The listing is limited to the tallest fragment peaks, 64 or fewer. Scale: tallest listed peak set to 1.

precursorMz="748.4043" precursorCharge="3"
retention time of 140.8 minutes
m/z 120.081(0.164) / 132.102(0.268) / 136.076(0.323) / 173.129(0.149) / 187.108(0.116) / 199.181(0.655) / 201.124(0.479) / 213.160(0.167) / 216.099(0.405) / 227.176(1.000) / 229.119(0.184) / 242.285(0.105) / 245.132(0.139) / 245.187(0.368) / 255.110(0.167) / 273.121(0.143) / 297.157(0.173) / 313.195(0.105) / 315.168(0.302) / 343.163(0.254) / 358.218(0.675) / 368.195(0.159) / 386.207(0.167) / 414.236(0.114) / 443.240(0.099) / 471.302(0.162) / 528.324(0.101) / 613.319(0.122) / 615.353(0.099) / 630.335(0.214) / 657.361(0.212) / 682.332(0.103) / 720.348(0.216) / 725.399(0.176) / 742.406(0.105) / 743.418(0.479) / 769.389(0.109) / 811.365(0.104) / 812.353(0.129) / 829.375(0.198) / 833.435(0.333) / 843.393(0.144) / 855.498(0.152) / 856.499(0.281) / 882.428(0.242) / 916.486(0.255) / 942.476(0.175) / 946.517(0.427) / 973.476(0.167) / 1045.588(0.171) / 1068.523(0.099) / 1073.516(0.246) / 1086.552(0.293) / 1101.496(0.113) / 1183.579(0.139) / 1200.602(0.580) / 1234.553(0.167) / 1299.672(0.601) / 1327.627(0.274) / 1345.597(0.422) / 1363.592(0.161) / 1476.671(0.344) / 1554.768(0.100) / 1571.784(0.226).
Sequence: IIMLGSQIDDNVANSIVSQLL [0.99]
Chemical formula: C97H167N25O33S
Monoisotopic mass: 2242.1879 Da
Precursor mass error: +1.4 ppm
Intensity explained: 59%
Cleavages seen: 13 of 20
From protein: ATP-dependent Clp protease proteolytic subunit (clpP, P63785)
Organism: Staphylococcus aureus
Cleavage: one end was not made by the enzyme
Order not fixed by the main ion series: A13-S15, I16-Q19
Peak labels:
m/z 120.081(0.164) <unknown> / 132.102(0.268) <y1> / 136.076(0.323) <unknown> / 173.129(0.149) <int. SI-28> / 187.108(0.116) <int. VS> / 199.181(0.655) <a2> / 201.124(0.479) <int. SI> / 213.160(0.167) <int. IV> / 216.099(0.405) <int. SQ> / 227.176(1.000) <b2> / 229.119(0.184) <int. ID> / 242.285(0.105) <unknown> / 245.132(0.139) <int. IM> / 245.187(0.368) <y2> / 255.110(0.167) <int. GSQ-18> / 273.121(0.143) <int. GSQ> / 297.157(0.173) <int. NSI-18> / 313.195(0.105) <unknown> / 315.168(0.302) <int. NSI> / 343.163(0.254) <unknown> / 358.218(0.675) <b3> / 368.195(0.159) <unknown> / 386.207(0.167) <int. LGSQ> / 414.236(0.114) <int. NSIV> / 443.240(0.099) <unknown> / 471.302(0.162) <b4> / 528.324(0.101) <b5> / 613.319(0.122) <unknown> / 615.353(0.099) <b6> / 630.335(0.214) <unknown> / 657.361(0.212) <unknown> / 682.332(0.103) <unknown> / 720.348(0.216) <unknown> / 725.399(0.176) <b7-18> / 742.406(0.105) <precursor-18(3+)> / 743.418(0.479) <b7> / 769.389(0.109) <unknown> / 811.365(0.104) <unknown> / 812.353(0.129) <unknown> / 829.375(0.198) <unknown> / 833.435(0.333) <unknown> / 843.393(0.144) <unknown> / 855.498(0.152) <y8-18> / 856.499(0.281) <b8> / 882.428(0.242) <unknown> / 916.486(0.255) <unknown> / 942.476(0.175) <unknown> / 946.517(0.427) <unknown> / 973.476(0.167) <unknown> / 1045.588(0.171) <unknown> / 1068.523(0.099) <unknown> / 1073.516(0.246) <unknown> / 1086.552(0.293) <b10> / 1101.496(0.113) <unknown> / 1183.579(0.139) <b11-17> / 1200.602(0.580) <b11> / 1234.553(0.167) <unknown> / 1299.672(0.601) <b12> / 1327.627(0.274) <unknown> / 1345.597(0.422) <unknown> / 1363.592(0.161) <unknown> / 1476.671(0.344) <unknown> / 1554.768(0.100) <b15-17> / 1571.784(0.226) <b15>.

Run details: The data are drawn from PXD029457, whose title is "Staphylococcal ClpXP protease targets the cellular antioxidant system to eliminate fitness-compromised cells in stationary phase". The specimen is from Staphylococcus aureus. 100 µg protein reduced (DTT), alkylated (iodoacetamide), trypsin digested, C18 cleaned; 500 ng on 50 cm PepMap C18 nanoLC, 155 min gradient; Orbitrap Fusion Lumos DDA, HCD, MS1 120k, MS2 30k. Proteins were proteolysed with trypsin. Source instrument: Orbitrap Fusion Lumos.